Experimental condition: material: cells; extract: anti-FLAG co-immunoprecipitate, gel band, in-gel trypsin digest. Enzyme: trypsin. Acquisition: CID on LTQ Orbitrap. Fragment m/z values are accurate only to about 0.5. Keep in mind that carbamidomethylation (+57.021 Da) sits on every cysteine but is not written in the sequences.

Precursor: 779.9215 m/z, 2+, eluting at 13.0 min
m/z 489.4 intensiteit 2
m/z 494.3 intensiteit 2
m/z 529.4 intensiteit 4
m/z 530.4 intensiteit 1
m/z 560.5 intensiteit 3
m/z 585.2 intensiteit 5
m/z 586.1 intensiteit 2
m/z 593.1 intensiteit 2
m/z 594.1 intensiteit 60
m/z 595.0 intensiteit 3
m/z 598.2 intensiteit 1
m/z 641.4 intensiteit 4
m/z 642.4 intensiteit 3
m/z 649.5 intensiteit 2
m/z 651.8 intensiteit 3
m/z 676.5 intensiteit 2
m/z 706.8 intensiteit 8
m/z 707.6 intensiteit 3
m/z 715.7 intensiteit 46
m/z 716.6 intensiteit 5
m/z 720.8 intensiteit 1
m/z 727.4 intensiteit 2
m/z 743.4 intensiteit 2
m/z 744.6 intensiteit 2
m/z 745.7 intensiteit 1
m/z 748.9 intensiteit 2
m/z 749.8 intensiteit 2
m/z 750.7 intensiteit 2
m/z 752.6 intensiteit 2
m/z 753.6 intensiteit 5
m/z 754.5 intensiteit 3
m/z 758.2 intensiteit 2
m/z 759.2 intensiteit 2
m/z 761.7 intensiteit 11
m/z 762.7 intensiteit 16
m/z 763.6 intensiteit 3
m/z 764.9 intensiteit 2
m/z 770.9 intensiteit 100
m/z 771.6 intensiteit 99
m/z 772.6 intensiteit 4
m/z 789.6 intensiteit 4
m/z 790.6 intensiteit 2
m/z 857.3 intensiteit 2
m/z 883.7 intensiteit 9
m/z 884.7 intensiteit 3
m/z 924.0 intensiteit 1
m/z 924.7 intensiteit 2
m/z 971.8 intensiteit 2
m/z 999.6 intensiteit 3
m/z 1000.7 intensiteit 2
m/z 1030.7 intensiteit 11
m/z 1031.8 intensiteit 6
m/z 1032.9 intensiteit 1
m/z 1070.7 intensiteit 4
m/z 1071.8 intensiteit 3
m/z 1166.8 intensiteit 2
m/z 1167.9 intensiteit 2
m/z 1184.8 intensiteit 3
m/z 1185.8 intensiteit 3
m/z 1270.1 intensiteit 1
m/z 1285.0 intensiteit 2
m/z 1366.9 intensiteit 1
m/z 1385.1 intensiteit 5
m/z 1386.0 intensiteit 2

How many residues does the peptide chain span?
Residue count: 13.

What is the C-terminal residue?
R (arginine).

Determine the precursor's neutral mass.
It is 1557.828 Da, since (m/z − 1.00728) × 2 gives that value.

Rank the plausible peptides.
EQDRFLPIANISR, probability 0.99

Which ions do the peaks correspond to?
y4 at 489.4, b4 at 529.4, b4 M+1 at 530.4, y5 at 560.5, y10++ at 594.1, y12++ at 715.7, y7-H2O at 752.6, y7-NH3 at 753.6, y7-NH3 M+1 at 754.5, a6 at 761.7, parent-H2O++ at 770.9, b6 at 789.6, b6 M+1 at 790.6, y8 at 883.7, y8 M+1 at 884.7, b8 at 999.6, b8 M+1 at 1000.7, y9 at 1030.7, y9 M+1 at 1031.8, b9 at 1070.7, b9 M+1 at 1071.8, b10 at 1184.8

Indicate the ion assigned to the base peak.
That peak, m/z 770.9, is parent-H2O++: the whole peptide after loss of water.

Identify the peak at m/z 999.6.
m/z 999.6, ion b8, the first 8 residues (EQDRFLPI), charge 1+.